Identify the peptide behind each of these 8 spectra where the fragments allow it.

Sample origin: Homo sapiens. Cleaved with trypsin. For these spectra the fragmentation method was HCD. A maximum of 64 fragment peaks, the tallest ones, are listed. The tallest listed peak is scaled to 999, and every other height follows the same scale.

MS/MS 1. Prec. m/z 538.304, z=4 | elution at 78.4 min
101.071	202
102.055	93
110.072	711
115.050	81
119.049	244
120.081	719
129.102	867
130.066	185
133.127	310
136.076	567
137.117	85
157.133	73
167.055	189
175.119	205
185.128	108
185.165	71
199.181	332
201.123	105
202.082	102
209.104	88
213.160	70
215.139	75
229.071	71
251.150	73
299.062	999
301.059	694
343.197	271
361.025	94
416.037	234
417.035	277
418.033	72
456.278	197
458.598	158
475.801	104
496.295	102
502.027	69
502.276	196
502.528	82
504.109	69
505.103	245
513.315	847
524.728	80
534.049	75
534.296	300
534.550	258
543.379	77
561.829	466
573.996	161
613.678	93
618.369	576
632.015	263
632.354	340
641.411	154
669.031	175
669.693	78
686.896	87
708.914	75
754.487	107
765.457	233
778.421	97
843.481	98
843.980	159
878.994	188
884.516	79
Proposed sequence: KQHAAELHLGDFLVFLRR [fairly high]
Protein's organism: Homo sapiens
Peak assignments:
175.119: y1
475.801: y7^2+
561.829: y9^2+
618.369: y10^2+
686.896: y11^2+
843.481: y14^2+
878.994: y15^2+
632.015: y16^3+
778.421: b7
120.081: b2-18^2+
534.296: b10-18^2+
534.049: p-17^4+
101.071: immonium Q
102.055: immonium E
110.072: immonium H
632.354: y16^3+ 13C
843.980: y14^2+ 13C

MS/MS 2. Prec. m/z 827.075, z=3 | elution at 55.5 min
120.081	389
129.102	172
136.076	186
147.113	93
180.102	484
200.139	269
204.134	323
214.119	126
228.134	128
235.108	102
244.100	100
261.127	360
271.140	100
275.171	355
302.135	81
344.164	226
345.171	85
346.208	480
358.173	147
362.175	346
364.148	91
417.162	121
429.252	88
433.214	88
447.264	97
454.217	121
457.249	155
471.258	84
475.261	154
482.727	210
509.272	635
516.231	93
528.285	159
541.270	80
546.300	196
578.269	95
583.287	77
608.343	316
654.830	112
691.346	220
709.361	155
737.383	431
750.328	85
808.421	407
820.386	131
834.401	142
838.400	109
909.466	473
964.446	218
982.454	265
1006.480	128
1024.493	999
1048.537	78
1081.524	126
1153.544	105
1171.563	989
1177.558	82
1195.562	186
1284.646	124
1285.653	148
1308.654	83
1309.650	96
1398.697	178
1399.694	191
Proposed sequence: LM[Oxidation]TIAYESGVNLFDTAEVYAAGK [high]
Protein's organism: Homo sapiens
Peak assignments:
147.113: y1
204.134: y2
275.171: y3
346.208: y4
509.272: y5
608.343: y6
737.383: y7
808.421: y8
909.466: y9
1024.493: y10
1171.563: y11
1284.646: y12
1398.697: y13
261.127: b2
362.175: b3
475.261: b4
546.300: b5
709.361: b6
838.400: b7
982.454: b9
1081.524: b10
1195.562: b11
1308.654: b12
129.102: y1-18
1006.480: y10-18
1153.544: y11-18
344.164: b3-18
457.249: b4-18
528.285: b5-18
691.346: b6-18
820.386: b7-18
964.446: b9-18
1177.558: b11-18
447.264: a4
200.139: int. NL-28
214.119: int. VN
228.134: int. NL
235.108: int. AY
271.140: int. GVN
302.135: int. TAE
358.173: int. SGVN
364.148: int. AYE
417.162: int. DTAE
433.214: int. M[Oxidation]TIA
120.081: immonium F
136.076: immonium Y
1285.653: y12 13C
1309.650: b12 13C
1399.694: y13 13C

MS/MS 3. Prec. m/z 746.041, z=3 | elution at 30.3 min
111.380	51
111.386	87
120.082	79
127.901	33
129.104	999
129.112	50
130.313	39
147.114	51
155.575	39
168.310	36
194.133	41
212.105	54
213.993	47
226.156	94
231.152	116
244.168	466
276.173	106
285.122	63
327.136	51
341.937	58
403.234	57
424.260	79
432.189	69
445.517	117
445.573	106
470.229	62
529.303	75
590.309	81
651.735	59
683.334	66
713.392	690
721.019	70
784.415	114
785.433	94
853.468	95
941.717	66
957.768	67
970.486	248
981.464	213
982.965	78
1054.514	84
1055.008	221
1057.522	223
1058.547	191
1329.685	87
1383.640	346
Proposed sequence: KFSGFSAKPNN[Deamidated]SGEAPSSPTPK [low]; else KFSGFSAKPN[Deamidated]NSGEAPSSPTPK [very low]
Positional isomers that this scan does not fully resolve.
Protein's organism: Homo sapiens
Peak assignments under the best match:
147.114: y1
244.168: y2
529.303: y5
713.392: y7
784.415: y8
970.486: y10
1057.522: y11
1383.640: y14
1054.514: y21^2+
276.173: b2
853.468: b8
590.309: b11^2+
129.104: y1-18
226.156: y2-18
424.260: y4-18
683.334: y14-18^2+
212.105: int. PN
470.229: int. PSSPT
120.082: immonium F

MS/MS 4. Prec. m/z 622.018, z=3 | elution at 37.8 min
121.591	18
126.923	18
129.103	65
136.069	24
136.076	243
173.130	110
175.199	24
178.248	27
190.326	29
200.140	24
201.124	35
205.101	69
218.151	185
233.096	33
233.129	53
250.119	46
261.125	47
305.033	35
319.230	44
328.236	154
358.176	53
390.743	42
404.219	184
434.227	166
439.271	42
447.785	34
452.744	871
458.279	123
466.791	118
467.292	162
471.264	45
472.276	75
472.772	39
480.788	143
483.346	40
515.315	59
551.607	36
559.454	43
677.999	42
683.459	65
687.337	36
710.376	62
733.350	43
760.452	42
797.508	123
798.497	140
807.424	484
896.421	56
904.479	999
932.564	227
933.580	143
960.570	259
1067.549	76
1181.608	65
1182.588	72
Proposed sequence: RVKVTVNYPPYISEAK [high]
Protein's organism: Homo sapiens
Peak assignments:
218.151: y2
434.227: y4
710.376: y6
807.424: y7
404.219: y7^2+
904.479: y8
452.744: y8^2+
1067.549: y9
483.346: b4
683.459: b6
797.508: b7
960.570: b8
480.788: b8^2+
129.103: y1-18
200.140: y2-18
201.124: y2-17
390.743: b7-17^2+
472.276: b8-17^2+
233.129: int. YP-28
261.125: int. YP
358.176: int. YPP
471.264: int. PPYI
687.337: int. PPYISE
136.076: immonium Y

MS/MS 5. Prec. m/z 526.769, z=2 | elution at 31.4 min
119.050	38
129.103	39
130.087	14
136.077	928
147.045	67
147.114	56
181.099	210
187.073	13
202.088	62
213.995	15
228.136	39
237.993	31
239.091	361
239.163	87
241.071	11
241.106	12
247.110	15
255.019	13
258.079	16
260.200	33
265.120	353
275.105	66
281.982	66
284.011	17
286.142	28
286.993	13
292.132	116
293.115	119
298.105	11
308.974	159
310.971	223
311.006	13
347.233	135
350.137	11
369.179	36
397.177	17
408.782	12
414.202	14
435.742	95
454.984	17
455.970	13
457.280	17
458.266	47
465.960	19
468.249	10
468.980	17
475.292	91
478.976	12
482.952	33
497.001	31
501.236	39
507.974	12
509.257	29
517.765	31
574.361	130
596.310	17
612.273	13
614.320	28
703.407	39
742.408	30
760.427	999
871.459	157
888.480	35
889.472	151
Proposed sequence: YQ[Deamidated]GEVQSLK [high]
Protein's organism: Homo sapiens
Peak assignments:
147.114: y1
260.200: y2
347.233: y3
475.292: y4
574.361: y5
703.407: y6
760.427: y7
889.472: y8
293.115: b2
350.137: b3
129.103: y1-18
130.087: y1-17
457.280: y4-18
458.266: y4-17
871.459: y8-18
275.105: b2-18
265.120: a2
517.765: p-18^2+
187.073: int. Q[Deamidated]G
228.136: int. VQ
286.142: int. GEV
414.202: int. GEVQ
136.077: immonium Y

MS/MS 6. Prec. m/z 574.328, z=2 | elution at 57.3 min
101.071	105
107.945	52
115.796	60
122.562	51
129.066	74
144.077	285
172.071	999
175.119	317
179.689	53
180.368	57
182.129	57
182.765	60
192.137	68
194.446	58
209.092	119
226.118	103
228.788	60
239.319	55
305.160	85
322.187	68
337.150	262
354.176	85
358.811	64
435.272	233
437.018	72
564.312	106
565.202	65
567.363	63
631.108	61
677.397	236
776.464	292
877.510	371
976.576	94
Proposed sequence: [Carbamyl]-QVTVLELFR [high]
Peak assignments:
175.119: y1
322.187: y2
435.272: y3
564.312: y4
677.397: y5
776.464: y6
877.510: y7
976.576: y8
172.071: b1
305.160: y2-17
354.176: b3-18
144.077: a1
101.071: immonium Q

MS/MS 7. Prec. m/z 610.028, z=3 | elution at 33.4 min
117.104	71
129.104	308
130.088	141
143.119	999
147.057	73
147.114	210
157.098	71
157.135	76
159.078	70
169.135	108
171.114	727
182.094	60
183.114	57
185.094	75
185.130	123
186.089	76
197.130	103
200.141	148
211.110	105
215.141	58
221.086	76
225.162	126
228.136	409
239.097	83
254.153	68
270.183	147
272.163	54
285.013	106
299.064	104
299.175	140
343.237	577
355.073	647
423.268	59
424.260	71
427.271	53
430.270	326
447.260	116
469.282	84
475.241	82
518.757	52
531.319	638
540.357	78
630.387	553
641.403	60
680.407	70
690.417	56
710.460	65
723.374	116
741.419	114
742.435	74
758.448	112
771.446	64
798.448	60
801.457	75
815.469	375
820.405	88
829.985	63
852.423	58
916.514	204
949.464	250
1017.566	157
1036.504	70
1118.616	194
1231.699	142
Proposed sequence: AVVQAKLTTTGQVTSPVK [high]
Protein's organism: Homo sapiens
Peak assignments:
147.114: y1
343.237: y3
430.270: y4
531.319: y5
630.387: y6
758.448: y7
815.469: y8
916.514: y9
1017.566: y10
1118.616: y11
1231.699: y12
680.407: y13^2+
171.114: b2
270.183: b3
469.282: b5
710.460: b7
129.104: y1-18
130.088: y1-17
741.419: y7-17
798.448: y8-17
143.119: a2
157.098: int. SP-28
159.078: int. TG
169.135: int. PV-28
185.094: int. SP
186.089: int. GQ
197.130: int. PV
200.141: int. AK
215.141: int. LT
228.136: int. VQ
299.175: int. VQA
427.271: int. VQAK

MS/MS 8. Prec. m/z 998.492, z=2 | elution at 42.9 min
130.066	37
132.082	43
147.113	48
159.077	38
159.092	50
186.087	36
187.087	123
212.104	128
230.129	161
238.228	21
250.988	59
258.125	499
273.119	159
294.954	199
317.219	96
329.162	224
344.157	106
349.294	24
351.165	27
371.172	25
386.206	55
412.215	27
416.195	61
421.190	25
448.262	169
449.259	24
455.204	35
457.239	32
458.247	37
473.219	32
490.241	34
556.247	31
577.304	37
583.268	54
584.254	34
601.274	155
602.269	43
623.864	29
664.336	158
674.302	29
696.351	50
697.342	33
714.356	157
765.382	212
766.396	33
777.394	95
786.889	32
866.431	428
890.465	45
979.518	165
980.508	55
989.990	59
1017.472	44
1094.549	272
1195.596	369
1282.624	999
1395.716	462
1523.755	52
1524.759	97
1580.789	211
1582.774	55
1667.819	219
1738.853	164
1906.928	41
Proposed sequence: AWASGQLSTDITTSEMGLK [high]
Protein's organism: Homo sapiens
Peak assignments:
147.113: y1
317.219: y3
448.262: y4
577.304: y5
664.336: y6
765.382: y7
866.431: y8
979.518: y9
1094.549: y10
1195.596: y11
1282.624: y12
1395.716: y13
1523.755: y14
1580.789: y15
1667.819: y16
1738.853: y17
258.125: b2
329.162: b3
416.195: b4
473.219: b5
601.274: b6
714.356: b7
1017.472: b10
1906.928: y18-18
455.204: b5-18
583.268: b6-18
584.254: b6-17
696.351: b7-18
230.129: a2
159.077: int. AS
186.087: int. GQ
273.119: int. SGQ
344.157: int. ASGQ
386.206: int. SGQL
159.092: immonium W
1524.759: y14 13C